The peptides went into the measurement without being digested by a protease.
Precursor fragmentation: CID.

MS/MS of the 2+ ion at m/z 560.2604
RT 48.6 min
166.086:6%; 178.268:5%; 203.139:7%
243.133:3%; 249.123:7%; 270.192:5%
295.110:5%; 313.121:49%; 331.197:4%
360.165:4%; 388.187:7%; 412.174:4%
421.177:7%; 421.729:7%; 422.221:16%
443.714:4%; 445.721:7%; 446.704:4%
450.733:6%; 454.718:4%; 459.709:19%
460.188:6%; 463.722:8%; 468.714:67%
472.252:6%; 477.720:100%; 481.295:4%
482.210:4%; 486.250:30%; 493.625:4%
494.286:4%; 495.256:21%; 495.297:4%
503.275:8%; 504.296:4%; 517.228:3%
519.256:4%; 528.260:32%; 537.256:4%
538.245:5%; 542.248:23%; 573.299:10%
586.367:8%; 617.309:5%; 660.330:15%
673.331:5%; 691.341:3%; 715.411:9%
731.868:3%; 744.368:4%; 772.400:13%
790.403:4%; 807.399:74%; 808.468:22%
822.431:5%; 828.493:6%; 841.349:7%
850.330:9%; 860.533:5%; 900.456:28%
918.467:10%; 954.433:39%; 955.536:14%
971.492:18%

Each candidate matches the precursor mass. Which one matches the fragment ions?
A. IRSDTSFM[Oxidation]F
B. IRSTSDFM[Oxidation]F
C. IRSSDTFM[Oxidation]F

A, i.e. IRSDTSFM[Oxidation]F. Matching the b and y ions to the spectrum gives 11 for A, 9 for B and 9 for C.

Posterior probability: 0.99
Peaks accounted for: b8++ 477.720, b7 807.399, b8-H2O++ 468.714, y2 313.121, b8 954.433, parent-CH4SO++ 528.260, b6 660.330, b5 573.299, y7 850.330, y2-CH4SO 249.123, y3 460.188, b4 472.252, y1 166.086, b2 270.192, y2-H2O 295.110